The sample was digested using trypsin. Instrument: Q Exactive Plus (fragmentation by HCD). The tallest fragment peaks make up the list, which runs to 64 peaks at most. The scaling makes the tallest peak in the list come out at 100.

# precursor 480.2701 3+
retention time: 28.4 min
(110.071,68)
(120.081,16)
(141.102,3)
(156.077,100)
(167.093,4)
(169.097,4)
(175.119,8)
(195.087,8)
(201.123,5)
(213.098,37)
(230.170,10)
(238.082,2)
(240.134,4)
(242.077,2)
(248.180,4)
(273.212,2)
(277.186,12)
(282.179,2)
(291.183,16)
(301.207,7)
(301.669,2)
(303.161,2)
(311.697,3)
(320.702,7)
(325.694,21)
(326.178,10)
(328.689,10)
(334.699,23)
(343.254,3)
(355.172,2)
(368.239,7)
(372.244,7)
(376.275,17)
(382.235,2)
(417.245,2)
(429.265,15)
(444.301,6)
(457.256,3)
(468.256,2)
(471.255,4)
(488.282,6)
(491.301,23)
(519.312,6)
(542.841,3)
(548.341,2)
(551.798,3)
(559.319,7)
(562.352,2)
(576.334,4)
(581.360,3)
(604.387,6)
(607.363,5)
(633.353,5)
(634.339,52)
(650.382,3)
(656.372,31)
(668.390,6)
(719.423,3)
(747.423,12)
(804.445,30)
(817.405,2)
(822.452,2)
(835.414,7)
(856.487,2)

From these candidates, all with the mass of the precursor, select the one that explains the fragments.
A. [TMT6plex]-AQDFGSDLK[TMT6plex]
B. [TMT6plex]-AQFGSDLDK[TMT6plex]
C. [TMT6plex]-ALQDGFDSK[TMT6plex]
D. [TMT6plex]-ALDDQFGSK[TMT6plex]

B
Matched b and y fragment ions: 5 for A, 8 for B, 2 for C and 2 for D.

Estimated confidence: 99%
Peak identities:
y1 376.275
y2 491.301
y3 604.387
b1 301.207
b2 429.265
b3 576.334
b4 633.353
b6 835.414
b6-18 817.405
a1 273.212
a3 548.341
imm(F) 120.081
intact tag 230.170